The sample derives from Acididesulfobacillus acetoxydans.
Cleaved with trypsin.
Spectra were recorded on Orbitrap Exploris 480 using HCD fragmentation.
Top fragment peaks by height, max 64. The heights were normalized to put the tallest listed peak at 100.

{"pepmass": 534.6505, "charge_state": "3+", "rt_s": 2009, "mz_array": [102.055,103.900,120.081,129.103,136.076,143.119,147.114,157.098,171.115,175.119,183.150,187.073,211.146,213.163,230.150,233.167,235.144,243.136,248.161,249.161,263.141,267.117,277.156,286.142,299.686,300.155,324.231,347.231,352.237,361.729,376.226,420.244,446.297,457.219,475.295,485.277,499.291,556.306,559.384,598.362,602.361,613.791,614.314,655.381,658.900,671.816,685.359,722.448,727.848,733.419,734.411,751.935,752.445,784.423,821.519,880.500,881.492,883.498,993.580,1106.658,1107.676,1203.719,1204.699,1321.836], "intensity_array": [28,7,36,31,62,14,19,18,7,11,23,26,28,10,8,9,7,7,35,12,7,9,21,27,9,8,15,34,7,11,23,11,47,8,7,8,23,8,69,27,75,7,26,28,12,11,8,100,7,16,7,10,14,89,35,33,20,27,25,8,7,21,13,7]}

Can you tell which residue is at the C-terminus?
K = lysine.

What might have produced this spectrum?
VGELPLLFTIRSEK - 99%

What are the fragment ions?
102.055 -> immonium E; 120.081 -> immonium F; 129.103 -> a2; 147.114 -> y1; 157.098 -> b2; 286.142 -> b3; 300.155 -> internal GEL; 324.231 -> internal LPL; 475.295 -> internal LLFT; 602.361 -> y10 2+; 655.381 -> b12-NH3 2+; 658.900 -> y11 2+; 722.448 -> b7; 733.419 -> y6; 751.935 -> y13 2+; 880.500 -> y7; 993.580 -> y8; 1106.658 -> y9; 1203.719 -> y10